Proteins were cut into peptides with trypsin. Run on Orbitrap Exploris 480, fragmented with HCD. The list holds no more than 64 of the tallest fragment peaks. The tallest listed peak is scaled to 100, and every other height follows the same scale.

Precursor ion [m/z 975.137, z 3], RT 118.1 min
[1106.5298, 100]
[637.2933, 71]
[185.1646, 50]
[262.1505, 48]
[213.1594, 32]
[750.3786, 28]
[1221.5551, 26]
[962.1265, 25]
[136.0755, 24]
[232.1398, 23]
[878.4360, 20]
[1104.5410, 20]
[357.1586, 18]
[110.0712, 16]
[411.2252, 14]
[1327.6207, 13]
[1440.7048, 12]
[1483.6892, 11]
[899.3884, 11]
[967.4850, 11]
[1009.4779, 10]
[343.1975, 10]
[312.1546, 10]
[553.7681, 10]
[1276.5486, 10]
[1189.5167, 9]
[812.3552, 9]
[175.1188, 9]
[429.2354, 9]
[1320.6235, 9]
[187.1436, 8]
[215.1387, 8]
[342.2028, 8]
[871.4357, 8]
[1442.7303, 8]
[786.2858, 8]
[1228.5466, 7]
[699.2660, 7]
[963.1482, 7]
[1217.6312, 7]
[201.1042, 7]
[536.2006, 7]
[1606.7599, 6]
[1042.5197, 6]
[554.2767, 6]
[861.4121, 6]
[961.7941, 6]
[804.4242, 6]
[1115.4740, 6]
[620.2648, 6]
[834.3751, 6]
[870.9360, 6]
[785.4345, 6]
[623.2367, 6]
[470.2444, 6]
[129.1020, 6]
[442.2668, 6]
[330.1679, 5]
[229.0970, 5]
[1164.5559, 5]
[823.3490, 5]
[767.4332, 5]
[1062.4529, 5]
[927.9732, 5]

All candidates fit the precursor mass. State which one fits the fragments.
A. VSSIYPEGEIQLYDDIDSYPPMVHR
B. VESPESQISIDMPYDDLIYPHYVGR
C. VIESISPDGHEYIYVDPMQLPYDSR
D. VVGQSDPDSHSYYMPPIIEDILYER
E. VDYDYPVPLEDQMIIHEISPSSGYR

C.

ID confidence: high, 90%
Labelled peaks: 1106.5298 = y9 | 637.2933 = y5 | 185.1646 = a2 | 262.1505 = y2 | 213.1594 = b2 | 750.3786 = y6 | 1221.5551 = y10 | 136.0755 = imm(Y) | 878.4360 = y7 | 357.1586 = int(PMQ) | 110.0712 = imm(H) | 411.2252 = b4-H2O | 1327.6207 = b12 | 1440.7048 = b13 | 1483.6892 = y12 | 1009.4779 = y8 | 312.1546 = int(VDP) | 553.7681 = y9++ | 175.1188 = y1 | 429.2354 = b4 | 1320.6235 = y11 | 342.2028 = b3 | 861.4121 = y7-NH3 | 620.2648 = y5-NH3 | 470.2444 = int(PMQL) | 330.1679 = int(IES) | 1164.5559 = b11